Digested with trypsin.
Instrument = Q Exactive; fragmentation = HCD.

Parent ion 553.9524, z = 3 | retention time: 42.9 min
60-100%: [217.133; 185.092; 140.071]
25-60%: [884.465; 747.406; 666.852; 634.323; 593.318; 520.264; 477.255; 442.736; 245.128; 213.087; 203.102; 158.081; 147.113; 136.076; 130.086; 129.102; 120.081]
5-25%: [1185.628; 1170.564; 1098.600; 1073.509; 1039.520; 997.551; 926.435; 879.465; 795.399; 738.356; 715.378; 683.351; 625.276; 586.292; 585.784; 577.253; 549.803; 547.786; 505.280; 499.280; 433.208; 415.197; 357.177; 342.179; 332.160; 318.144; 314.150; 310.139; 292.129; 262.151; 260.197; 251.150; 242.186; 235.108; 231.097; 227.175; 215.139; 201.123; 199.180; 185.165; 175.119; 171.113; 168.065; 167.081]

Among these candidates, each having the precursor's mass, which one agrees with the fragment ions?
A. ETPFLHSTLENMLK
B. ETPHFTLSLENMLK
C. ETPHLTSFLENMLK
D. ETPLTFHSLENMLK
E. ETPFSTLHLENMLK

Answer: E
In terms of matched b and y ions, the counts are 10 for A, 8 for B, 8 for C, 8 for D and 16 for E.

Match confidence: firm, 99%
Assignments: y(1) 147.11 | y(2) 260.20 | y(4) 505.28 | y(5) 634.32 | y(6) 747.41 | y(7) 884.47 | y(7) 2+ 442.74 | y(8) 997.55 | y(8) 2+ 499.28 | y(9) 1098.60 | y(9) 2+ 549.80 | y(10) 1185.63 | y(10) 2+ 593.32 | y(11) 2+ 666.85 | y(12) 2+ 715.38 | y(12) 3+ 477.26 | b(2) 231.10 | y(1)-H2O 129.10 | y(1)-NH3 130.09 | y(2)-H2O 242.19 | b(2)-H2O 213.09 | b(3)-H2O 310.14 | a(2) 203.10 | TL internal 215.14 | PF-CO internal 217.13 | FS internal 235.11 | PF internal 245.13 | LH internal 251.15 | PFS-H2O internal 314.15 | PFS internal 332.16 | LEN internal 357.18 | TPFS internal 433.21 | PFSTLH internal 683.35 | immonium F 120.08